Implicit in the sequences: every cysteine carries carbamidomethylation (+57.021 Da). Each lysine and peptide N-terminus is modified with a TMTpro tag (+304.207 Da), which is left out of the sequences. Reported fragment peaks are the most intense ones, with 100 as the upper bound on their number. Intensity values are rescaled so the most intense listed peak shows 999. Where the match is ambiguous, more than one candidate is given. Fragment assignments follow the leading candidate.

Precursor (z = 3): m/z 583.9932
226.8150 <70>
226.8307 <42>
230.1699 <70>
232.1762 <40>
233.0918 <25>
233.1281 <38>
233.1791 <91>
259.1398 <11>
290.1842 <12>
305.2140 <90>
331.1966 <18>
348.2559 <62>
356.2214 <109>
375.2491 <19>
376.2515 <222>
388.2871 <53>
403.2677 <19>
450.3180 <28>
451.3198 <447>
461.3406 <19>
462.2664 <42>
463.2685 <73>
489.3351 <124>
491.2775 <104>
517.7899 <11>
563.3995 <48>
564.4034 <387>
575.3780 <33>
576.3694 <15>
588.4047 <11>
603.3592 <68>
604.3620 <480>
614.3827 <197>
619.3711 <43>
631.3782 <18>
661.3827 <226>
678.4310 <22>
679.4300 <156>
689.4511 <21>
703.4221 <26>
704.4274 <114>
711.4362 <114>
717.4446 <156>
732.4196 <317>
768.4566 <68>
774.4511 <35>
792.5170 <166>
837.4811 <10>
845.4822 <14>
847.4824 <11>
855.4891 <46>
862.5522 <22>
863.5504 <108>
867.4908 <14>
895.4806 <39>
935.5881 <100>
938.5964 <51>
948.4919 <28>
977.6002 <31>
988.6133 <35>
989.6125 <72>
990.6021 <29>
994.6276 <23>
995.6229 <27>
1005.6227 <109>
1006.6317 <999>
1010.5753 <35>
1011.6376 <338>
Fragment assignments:
- y1 +K, 451.3198
- y2 +Y, 614.3827
- y3 +P, 711.4362
- y3++, 356.2214
- y4 +G, 768.4566
- y5 +S, 855.4891
- b1 +A, 376.2515
- b2 +D, 491.2775
- b3 +L, 604.3620
- b4 +G, 661.3827
- b5 +A, 732.4196
- b6 +Y, 895.4806
- y5-H2O, 837.4811
- a1, 348.2559
- a3, 576.3694
- a5, 704.4274
- a6, 867.4908
- tag ion, 305.2140
Sequence: ADLGAYSGPYK
Reliability: high, 99%
Runners-up: none in contention
Chemical formula: C68[13C]14H126N14[15N]4O23 | Calculated mass: 1748.9594 Da | Precursor error: -0.9 ppm | Bonds covered: 10 of 10 | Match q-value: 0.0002 | Species: Bdellovibrio bacteriovorus | Measured neutral mass: 1748.958 Da

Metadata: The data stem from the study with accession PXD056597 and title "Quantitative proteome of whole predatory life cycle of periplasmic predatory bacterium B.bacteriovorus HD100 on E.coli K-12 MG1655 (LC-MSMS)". Species of origin: Bdellovibrio bacteriovorus HD100. Conditions of this sample: strain: HD100 and K-12 MG1655; material: cell pellet; genotype: wild type; medium: Ca/HEPES buffer. Peptides were generated by digestion with trypsin. Spectrometer: Orbitrap Fusion Lumos.